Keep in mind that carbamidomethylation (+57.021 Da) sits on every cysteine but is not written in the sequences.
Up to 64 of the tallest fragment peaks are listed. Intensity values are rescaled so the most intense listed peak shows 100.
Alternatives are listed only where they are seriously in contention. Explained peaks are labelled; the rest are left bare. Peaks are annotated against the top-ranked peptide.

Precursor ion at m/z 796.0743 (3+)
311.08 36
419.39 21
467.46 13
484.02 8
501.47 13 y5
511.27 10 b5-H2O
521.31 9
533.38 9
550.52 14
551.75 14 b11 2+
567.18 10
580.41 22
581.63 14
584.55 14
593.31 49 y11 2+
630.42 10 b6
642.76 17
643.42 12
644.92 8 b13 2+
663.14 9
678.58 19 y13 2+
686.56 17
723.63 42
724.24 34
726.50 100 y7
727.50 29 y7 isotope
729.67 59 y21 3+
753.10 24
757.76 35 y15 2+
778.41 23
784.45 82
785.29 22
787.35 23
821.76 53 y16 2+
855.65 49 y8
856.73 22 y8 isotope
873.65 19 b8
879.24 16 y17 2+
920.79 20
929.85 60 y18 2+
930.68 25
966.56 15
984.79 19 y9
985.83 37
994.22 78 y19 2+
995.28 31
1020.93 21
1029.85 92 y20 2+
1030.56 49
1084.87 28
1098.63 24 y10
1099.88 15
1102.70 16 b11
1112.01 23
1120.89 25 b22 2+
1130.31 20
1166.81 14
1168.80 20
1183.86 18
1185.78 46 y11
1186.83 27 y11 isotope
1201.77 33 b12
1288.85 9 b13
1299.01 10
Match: EAQAETDKSAAVSNEEPKAVALK (high)
Monoisotopic mass: 2385.2023 Da
Backbone bonds with an ion: 16 of 22
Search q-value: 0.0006
Observed mass: 2385.201 Da

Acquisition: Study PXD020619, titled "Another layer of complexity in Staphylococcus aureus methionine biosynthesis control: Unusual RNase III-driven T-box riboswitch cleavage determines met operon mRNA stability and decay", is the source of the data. Source organism: Staphylococcus aureus subsp. aureus str. Newman. The digesting enzyme was trypsin. Low-resolution MS/MS; allow 0.5 m/z on fragment masses.